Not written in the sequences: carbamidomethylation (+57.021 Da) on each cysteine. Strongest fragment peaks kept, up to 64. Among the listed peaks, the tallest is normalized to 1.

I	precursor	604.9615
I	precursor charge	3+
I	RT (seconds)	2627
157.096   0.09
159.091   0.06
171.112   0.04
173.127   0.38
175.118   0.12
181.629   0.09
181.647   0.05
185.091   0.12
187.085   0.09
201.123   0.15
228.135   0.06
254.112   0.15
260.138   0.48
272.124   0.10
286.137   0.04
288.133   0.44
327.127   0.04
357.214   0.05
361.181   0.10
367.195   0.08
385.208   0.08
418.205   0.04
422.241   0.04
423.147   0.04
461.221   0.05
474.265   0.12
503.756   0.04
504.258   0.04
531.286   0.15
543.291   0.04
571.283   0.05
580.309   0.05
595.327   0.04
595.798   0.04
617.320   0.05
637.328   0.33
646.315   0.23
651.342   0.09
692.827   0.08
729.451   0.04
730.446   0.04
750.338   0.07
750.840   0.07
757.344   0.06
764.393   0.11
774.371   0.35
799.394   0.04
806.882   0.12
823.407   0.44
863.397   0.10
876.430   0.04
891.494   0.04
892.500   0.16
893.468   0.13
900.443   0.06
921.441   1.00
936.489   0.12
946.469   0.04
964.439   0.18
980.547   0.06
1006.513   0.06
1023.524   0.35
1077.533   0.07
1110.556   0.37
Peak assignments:
422.241 y3
863.397 y6
964.439 y7
1077.533 y8
692.827 y11^2+
750.338 y12^2+
806.882 y13^2+
201.123 b2
260.138 y4-H2O^2+
799.394 y6-CH4SO
900.443 y7-CH4SO
173.127 a2
750.840 y12^2+ 13C
Assignment: SLIDSGYLTYYDM(ox)KK (prob. 99%)
Mods: oxidation on M13 | Molecular formula: C82H125N17O27S | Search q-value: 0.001 | Protein: Altered inheritance of mitochondria protein 6 (AIM6, Q07716) | Location: 230-244 | Neutral mass: 1811.863 Da | Order not fixed by the main ion series: S1-L2, S5-Y7, Y10-D12, M13-K15

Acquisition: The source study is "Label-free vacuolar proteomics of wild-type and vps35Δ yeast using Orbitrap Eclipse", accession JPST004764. Species: Saccharomyces cerevisiae. Conditions of this sample: strain: BY4741; material: isolated vacuoles; genotype: wild type; time: stationary phase. Peptides were produced with trypsin as the protease. How were the spectra acquired? On Orbitrap Eclipse, using HCD.